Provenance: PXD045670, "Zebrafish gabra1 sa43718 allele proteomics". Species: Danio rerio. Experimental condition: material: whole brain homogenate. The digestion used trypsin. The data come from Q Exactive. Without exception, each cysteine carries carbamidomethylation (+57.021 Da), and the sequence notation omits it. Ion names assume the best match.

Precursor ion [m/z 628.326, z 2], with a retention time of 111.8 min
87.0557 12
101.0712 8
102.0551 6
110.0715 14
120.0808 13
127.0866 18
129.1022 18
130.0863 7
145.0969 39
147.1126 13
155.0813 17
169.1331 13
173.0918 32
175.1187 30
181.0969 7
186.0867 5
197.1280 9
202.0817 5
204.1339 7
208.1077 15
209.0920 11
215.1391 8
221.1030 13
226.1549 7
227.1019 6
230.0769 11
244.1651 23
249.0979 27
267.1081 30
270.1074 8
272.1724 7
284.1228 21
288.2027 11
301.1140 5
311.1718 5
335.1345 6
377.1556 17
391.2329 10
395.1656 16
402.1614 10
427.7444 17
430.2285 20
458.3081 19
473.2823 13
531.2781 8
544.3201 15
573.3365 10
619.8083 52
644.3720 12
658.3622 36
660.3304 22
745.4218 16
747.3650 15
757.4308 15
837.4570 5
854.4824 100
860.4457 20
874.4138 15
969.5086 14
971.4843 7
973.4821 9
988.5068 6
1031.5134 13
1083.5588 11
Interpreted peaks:
175.12 → y1
288.20 → y2
473.28 → y4
544.32 → y5
658.36 → y6
757.43 → y7
854.48 → y8
427.74 → y8 2+
969.51 → y9
1083.56 → y10
173.09 → b2
402.16 → b4
837.46 → y8-NH3
155.08 → b2-H2O
270.11 → b3-NH3
145.10 → a2
619.81 → parent-NH3 2+
169.13 → int PV-CO
186.09 → int AN
197.13 → int PV
202.08 → int ND-CO
230.08 → int ND
301.11 → int AND
311.17 → int PVN
87.06 → imm(N)
Best candidate: TANDPVNAANLR
Probability correct: 99%
Modified residues: none | Calculated monoisotopic mass: 1254.6317 Da | Share of listed intensity explained: 49% | From protein: Collagen alpha-1(XXVIII) chain (col28a2a, F1QAB3) | Residues the ladder does not order: T1-A2, A9-N10
Probable co-eluting peptide: EHQISPGDFPK [z=2] - y1 147.11, y2 244.17, b2 267.11, y3 391.23, b3 395.17, y6 660.33, y7 747.37, y8 860.45, y9 988.51